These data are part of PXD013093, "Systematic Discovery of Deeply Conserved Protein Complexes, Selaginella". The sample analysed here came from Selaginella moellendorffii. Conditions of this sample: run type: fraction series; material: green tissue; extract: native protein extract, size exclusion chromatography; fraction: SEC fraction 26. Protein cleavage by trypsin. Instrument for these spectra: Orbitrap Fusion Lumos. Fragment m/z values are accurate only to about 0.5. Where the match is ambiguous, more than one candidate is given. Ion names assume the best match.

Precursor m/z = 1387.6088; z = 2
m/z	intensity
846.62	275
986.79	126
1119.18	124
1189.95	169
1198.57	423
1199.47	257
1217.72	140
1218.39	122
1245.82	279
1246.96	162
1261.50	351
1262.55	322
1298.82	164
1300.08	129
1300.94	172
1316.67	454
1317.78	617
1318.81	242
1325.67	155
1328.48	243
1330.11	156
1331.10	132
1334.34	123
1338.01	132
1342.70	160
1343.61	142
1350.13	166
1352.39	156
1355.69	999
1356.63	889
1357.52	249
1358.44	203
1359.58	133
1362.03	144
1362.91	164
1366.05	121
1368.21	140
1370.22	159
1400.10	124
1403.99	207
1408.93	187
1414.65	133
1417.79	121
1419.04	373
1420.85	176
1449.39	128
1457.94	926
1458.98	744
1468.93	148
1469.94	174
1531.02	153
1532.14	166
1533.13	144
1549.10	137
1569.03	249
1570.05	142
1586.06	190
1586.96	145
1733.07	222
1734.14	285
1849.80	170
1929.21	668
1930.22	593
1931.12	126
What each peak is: y8 at 986.79, y11 +GSD at 1245.82, y13 +PD at 1457.94, y14 +Q at 1586.06, y15 +F at 1733.07, y17 +PV at 1929.21, b8 at 846.62, b11 +PVF at 1189.95, b12 +Q at 1317.78, b12-NH3 at 1300.94, y11+i at 1246.96, b12+i at 1318.81, y13+i at 1458.98, y15+i at 1734.14, y17+i at 1930.22
Peptide call: GPADFGWDPVFQPDGSDFTYAEMPK
Confidence in the match: fairly high
Modifications: none
Calculated monoisotopic mass: 2773.2006 Da
Mass error: +0.9 ppm
Share of listed intensity explained: 35%
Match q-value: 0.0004
Measured neutral mass: 2773.203 Da
Stretches of unproven order: G1-D8, P9-V10, P13-D14, G15-D17, F18-K25